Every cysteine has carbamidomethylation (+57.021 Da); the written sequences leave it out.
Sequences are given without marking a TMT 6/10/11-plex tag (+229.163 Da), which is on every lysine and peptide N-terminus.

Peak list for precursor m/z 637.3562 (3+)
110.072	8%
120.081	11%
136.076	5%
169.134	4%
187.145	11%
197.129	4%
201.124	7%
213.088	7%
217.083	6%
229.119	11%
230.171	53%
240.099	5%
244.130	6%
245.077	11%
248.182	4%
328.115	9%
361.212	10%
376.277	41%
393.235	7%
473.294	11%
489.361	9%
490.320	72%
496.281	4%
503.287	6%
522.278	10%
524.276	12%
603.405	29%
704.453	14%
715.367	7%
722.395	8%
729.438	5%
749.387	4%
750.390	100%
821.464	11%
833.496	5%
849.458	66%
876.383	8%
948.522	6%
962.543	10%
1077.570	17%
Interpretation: YEDLVLN(deam)ETLNK - 0.99
Modifications: deamidation on N7
Error: +0.9 ppm
Bonds covered: 10 of 11
Observed mass: 1909.047 Da
Order taken from the database: D3-L4
Peak annotations: {"y1": 376.277, "y2": 490.320, "y3": 603.405, "y4": 704.453, "y5": 833.496, "y6": 948.522, "b1": 393.235, "b2": 522.278, "b4": 750.390, "b5": 849.458, "b6": 962.543, "b7": 1077.570, "y2-NH3": 473.294, "a4": 722.395, "a5": 821.464, "internal DL-CO": 201.124, "internal ED-CO": 217.083, "internal DL": 229.119, "internal ED": 245.077, "immonium Y": 136.076, "whole tag": 230.171}

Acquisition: Origin (species): Mus musculus. Sample conditions: strain: C57BL/6J; material: pancreatic islets.